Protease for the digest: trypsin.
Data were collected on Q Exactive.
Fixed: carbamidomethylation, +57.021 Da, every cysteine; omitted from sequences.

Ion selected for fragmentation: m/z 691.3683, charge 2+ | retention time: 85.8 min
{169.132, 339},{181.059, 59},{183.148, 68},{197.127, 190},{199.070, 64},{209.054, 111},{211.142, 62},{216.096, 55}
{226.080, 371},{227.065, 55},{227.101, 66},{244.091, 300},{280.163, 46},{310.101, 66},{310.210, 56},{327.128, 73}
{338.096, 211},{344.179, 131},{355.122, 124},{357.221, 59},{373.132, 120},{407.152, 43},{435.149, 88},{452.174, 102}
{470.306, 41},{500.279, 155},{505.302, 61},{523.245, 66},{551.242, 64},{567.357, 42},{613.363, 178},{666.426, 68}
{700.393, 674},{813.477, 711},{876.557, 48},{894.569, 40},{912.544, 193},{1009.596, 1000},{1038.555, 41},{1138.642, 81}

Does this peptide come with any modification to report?
No, none to report.

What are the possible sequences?
ENEPVLSLRPID (confidence 99%)

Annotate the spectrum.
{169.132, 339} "PV-CO internal",{181.059, 59} "?",{183.148, 68} "PI-CO internal",{197.127, 190} "PV internal",{199.070, 64} "?",{209.054, 111} "?",{211.142, 62} "PI internal",{216.096, 55} "a2"
{226.080, 371} "b2-H2O",{227.065, 55} "b2-NH3",{227.101, 66} "EP internal",{244.091, 300} "b2",{280.163, 46} "?",{310.101, 66} "?",{310.210, 56} "PVL internal",{327.128, 73} "?"
{338.096, 211} "?",{344.179, 131} "y3",{355.122, 124} "b3-H2O",{357.221, 59} "SLR internal",{373.132, 120} "b3",{407.152, 43} "?",{435.149, 88} "?",{452.174, 102} "b4-H2O"
{470.306, 41} "LSLR internal",{500.279, 155} "y4",{505.302, 61} "y9^2",{523.245, 66} "?",{551.242, 64} "b5-H2O",{567.357, 42} "?",{613.363, 178} "y5",{666.426, 68} "PVLSLR internal"
{700.393, 674} "y6",{813.477, 711} "y7",{876.557, 48} "?",{894.569, 40} "?",{912.544, 193} "y8",{1009.596, 1000} "y9",{1038.555, 41} "b9",{1138.642, 81} "y10"

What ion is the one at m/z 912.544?
m/z 912.544 represents y8, namely the last 8 residues (VLSLRPID), charge 1+.